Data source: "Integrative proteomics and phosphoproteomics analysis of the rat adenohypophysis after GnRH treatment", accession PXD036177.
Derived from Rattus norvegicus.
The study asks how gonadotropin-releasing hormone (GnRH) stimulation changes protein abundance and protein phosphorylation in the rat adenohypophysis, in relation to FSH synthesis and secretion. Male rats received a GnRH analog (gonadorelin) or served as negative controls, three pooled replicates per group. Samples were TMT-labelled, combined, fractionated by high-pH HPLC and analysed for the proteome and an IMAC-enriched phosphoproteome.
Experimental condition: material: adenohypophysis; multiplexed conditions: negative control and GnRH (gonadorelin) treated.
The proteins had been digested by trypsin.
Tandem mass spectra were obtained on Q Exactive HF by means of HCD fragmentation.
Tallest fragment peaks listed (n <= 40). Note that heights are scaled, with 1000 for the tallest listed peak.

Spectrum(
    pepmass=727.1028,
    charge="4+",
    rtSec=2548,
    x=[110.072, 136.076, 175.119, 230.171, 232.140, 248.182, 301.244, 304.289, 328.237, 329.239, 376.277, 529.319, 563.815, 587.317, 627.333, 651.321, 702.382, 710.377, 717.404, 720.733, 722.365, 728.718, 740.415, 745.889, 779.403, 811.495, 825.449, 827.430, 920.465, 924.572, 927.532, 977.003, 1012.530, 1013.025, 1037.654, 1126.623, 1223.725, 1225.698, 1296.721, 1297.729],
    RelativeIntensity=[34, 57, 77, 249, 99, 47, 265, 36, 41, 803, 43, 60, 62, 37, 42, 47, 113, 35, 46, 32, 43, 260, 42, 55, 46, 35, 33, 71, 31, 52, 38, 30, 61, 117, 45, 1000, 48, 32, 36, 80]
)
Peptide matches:
- [+229.1629]-DAPNLIC[+57.0215]TPHAAWYSEQASIEM[+15.9949]R, 90%
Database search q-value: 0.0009; Protein: C-terminal-binding protein 1 (Ctbp1, Q9Z2F5); Precursor neutral mass: 2904.382 Da; Order not shown by the fragments: D1-N4, I6-A11, W13-Y14, S15-Q17, S19-M22
Explained peaks: 110.07: imm(H), 136.08: imm(Y), 175.12: y1, 230.17: tag ion, 587.32: y5-CH4SO, 627.33: b4, 651.32: y5, 710.38: b11²⁺, 722.37: y6, 740.42: b5, 745.89: b12²⁺, 920.47: b14²⁺